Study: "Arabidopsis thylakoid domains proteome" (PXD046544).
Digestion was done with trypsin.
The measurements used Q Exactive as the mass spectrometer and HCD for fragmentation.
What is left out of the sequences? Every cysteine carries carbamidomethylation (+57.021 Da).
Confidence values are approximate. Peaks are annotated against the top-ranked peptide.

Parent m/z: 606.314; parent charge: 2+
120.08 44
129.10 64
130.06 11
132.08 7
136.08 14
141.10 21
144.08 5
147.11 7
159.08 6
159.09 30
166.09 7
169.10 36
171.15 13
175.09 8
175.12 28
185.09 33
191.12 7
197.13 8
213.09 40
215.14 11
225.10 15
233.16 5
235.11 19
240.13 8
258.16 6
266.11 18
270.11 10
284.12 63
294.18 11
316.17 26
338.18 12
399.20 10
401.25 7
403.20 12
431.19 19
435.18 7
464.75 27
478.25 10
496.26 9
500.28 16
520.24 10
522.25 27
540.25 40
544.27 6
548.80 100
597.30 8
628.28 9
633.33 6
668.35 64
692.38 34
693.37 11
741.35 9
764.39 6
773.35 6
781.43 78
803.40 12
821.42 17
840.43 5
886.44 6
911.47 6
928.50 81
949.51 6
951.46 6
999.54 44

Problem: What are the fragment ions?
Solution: {"120.08": "immonium F", "136.08": "immonium Y", "141.10": "internal-PA-CO", "159.09": "immonium W", "169.10": "internal-PA", "175.12": "y1", "185.09": "a2", "213.09": "b2", "266.11": "b3-H2O", "284.12": "b3", "316.17": "internal-PAF", "338.18": "y2", "403.20": "a4", "431.19": "b4", "464.75": "y6++", "500.28": "y7++", "522.25": "y3-H2O", "540.25": "y3", "544.27": "b5", "548.80": "y8++", "597.30": "precursor-H2O++", "668.35": "y4", "781.43": "y5", "911.47": "y6-NH3", "928.50": "y6", "999.54": "y7"}

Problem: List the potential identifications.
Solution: DPAFLKW[Oxidation]YR
How sure: strong

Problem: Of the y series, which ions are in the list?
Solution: y1, y2, y3, y4, y5, y6, y7 and y8.

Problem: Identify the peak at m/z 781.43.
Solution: The ion y5 gives the peak at m/z 781.43; it corresponds to the last 5 residues (LKWYR), charge 1+.

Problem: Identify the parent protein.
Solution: Chlorophyll a-b binding protein, chloroplastic (AN1_LOCUS1714, A0A654EA44), residues 91 to 99; number of other genes with the same peptide: 3.

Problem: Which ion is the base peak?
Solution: The signal at m/z 548.80 is annotated y8++: the last 8 residues (PAFLKWYR), charge 2+.